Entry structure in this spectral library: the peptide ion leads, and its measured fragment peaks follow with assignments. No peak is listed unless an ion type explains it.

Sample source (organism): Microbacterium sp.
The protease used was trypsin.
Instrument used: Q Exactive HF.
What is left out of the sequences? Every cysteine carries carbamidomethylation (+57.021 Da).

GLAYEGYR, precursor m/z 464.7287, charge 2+
84.045 2 Imm-E-H2O
86.097 47 Imm-L/I
102.055 4 Imm-E
112.087 2 Imm-R-NH3
136.076 16 Imm-Y
143.118 100 a2
158.093 5 y1-NH3
171.113 53 b2
175.119 16 y1
207.113 15 internal-AY-CO
235.108 5 internal-AY
242.150 10 b3
321.157 1 y2-NH3
378.178 2 y3-NH3
395.203 17 y3
506.239 2 y4-H2O
524.246 21 y4
687.308 22 y5
758.343 27 y6
Estimated confidence: confident